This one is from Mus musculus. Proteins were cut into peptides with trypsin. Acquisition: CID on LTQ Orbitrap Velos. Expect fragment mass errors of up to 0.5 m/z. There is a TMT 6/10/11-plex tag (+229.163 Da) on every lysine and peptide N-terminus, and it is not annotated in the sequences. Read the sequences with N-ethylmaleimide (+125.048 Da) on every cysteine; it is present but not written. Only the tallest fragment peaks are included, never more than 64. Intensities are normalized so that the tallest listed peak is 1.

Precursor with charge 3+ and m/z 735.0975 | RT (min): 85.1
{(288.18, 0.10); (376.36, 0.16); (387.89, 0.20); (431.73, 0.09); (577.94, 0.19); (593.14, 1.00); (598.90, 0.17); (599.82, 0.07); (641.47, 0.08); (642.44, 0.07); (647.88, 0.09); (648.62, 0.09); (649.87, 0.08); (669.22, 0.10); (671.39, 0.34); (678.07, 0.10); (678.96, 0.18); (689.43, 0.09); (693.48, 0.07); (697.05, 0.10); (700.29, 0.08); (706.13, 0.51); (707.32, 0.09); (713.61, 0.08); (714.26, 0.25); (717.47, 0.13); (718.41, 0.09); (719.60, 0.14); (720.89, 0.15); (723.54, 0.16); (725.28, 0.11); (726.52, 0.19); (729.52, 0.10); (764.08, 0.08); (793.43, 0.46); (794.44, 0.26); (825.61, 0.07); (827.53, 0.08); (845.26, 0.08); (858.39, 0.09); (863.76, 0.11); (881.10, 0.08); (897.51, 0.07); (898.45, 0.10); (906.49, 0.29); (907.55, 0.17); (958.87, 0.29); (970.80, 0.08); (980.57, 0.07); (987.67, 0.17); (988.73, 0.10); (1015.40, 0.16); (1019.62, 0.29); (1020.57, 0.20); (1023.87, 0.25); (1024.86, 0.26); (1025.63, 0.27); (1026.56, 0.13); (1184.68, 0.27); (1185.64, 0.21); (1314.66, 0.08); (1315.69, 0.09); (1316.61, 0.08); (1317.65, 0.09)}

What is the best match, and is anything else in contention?
TFISDLLPPTDKELR (prob. 0.98)

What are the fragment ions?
[(288.18, "y2+"), (387.89, "y4++"), (593.14, "y8++"), (706.13, "y10++"), (793.43, "b5+"), (794.44, "b5+ isotope"), (863.76, "y13++"), (906.49, "b6+"), (907.55, "b6+ isotope"), (958.87, "b13++"), (1015.40, "b14++"), (1019.62, "b7+"), (1020.57, "b7+ isotope"), (1184.68, "y8+"), (1185.64, "y8+ isotope"), (1314.66, "b10+")]

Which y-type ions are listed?
y2, y4, y8, y10 and y13.

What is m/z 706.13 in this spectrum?
m/z 706.13 is assigned as y10++, that is, the last 10 residues (LLPPTDKELR), charge 2+.

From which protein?
HEAT repeat-containing protein 3 (Heatr3, Q8BQM4), residues 339 to 353.